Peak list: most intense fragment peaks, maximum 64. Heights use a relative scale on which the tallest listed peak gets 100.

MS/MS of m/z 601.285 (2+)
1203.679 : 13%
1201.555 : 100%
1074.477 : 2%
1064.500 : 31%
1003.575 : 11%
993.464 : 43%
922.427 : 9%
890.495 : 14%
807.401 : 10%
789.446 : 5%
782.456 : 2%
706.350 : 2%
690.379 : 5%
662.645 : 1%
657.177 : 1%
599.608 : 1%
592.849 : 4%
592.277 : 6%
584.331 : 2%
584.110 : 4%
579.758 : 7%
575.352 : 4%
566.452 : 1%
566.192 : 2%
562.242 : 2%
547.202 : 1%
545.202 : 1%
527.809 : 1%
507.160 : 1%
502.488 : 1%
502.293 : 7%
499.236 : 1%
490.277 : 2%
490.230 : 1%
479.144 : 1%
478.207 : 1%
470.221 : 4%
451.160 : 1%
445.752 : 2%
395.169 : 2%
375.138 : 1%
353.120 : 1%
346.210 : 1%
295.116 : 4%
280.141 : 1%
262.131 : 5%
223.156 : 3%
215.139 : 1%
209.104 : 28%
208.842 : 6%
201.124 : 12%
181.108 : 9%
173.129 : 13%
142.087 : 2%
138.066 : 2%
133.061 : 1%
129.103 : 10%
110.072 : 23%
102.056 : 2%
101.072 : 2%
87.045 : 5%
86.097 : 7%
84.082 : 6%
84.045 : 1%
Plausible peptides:
  HAADTSEARPF [almost certain, 99%]
Modified residues: none
Theoretical neutral mass: 1200.5523 Da
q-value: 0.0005
Protein: SPATS2-like protein (SPATS2L, Q9NUQ6)
Location: 513-523
Neutral mass: 1200.555 Da
Stretches of unproven order: S6-E7, A8-R9, P10-F11
Peaks accounted for: {"84.045": "Imm-E-H2O", "102.056": "Imm-E", "110.072": "Imm-H", "181.108": "a_2", "209.104": "b_2", "262.131": "b_3-H2O", "280.141": "b_3", "395.169": "b_4", "470.221": "b_9²⁺", "478.207": "b_5-H2O", "490.277": "y_4", "592.277": "parent-H2O²⁺", "706.350": "y_6", "807.401": "y_7", "922.427": "y_8", "993.464": "y_9", "1064.500": "y_10", "1201.555": "parent"}

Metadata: Species: Homo sapiens. Recorded for this sample: material: lung tumor tissue; clinical group: non-small cell lung carcinoma; extract: MHC class I immunoprecipitation (W6/32), eluted peptides. The samples were not digested with a protease. Measured on orbitrap.